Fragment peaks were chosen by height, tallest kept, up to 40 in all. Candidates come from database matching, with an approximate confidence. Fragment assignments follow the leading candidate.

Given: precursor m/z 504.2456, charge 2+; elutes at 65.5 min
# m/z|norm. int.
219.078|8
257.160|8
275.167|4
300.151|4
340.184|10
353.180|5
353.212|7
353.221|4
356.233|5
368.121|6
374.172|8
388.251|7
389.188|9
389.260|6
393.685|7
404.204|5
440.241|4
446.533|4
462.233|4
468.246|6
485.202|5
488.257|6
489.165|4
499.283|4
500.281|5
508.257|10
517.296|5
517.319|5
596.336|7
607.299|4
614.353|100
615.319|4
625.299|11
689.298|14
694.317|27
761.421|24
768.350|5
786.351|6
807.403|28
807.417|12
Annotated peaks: y_2 at 275.167; y_3 at 388.251; y_4 at 517.296; y_5 at 614.353; y_6 at 761.421; y_2-H2O at 257.160; y_4-H2O at 499.283; y_4-NH3 at 500.281; y_5-H2O at 596.336; a_2 at 219.078; PEL internal at 340.184; FPE internal at 374.172; PELQ internal at 468.246
Putative peptide: DMFPELQK
Probability correct: 0.99
Modifications: none
Chemical formula: C45H70N10O14S
Precursor mass error: -2.7 ppm
Share of listed intensity explained: 48%
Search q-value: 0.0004
Taxon: Schizosaccharomyces pombe
Precursor neutral mass: 1006.477 Da
Order not fixed by the main ion series: D1-M2, Q7-K8

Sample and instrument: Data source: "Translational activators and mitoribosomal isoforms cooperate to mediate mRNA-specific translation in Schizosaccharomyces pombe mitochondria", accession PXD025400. The biological material was derived from Schizosaccharomyces pombe 927. The sample: material: mitochondria; extract: anti-cMyc immunoprecipitate. Digestion of the proteins employed trypsin. MS instrument: timsTOF Pro.